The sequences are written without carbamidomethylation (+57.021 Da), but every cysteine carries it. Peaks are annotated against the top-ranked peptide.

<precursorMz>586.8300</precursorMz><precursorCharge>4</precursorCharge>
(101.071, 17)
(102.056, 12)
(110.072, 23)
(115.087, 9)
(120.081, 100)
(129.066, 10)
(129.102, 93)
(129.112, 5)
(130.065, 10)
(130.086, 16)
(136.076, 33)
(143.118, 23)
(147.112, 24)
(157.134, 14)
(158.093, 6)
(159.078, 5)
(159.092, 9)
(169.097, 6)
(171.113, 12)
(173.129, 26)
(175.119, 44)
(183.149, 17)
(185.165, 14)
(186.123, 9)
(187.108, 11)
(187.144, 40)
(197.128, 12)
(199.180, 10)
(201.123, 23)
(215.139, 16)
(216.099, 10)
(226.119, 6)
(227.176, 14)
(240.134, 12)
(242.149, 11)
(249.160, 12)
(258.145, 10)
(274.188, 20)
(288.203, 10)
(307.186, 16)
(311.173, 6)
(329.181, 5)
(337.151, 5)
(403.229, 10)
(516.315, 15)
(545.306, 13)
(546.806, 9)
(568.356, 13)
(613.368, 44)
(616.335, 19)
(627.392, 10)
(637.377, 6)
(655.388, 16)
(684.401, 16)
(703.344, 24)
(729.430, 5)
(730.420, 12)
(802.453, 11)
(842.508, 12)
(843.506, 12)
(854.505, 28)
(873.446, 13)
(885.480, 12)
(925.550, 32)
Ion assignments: imm(F) = 120.081 | y5+ = 613.368 | y1+ = 175.119 | y9+ = 925.550 | y8+ = 854.505 | y2+ = 274.188 | imm(Q) = 101.071 | y5++ = 307.186 | b6+ = 655.388 | y6+ = 684.401 | y4+ = 516.315 | b5+ = 568.356 | imm(E) = 102.056 | b8-H2O+ = 885.480 | b7+ = 802.453 | int AGL = 242.149 | y3+ = 403.229 | a6+ = 627.392 | y1-NH3+ = 158.093 | b6-H2O+ = 637.377 | int LQS-H2O = 311.173 | imm(R) = 129.112 | int LQS = 329.181
Match: ARVLQSFTVDSSKAGLAPLEVR
Estimated confidence: very strong, 99%
Precursor error: -0.1 ppm | Taxon: Homo sapiens | Order not fixed by the main ion series: A1-Q5, T8-K13, G15-L16

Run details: Species: Homo sapiens. Experimental condition: strain: primary human umbilical vein endothelial cells (HUVEC); material: cells; extract: nuclear protein fraction; treatment: untreated control; method: Q Exactive, data-dependent label-free. Protein cleavage by trypsin. Peptides were fragmented with HCD.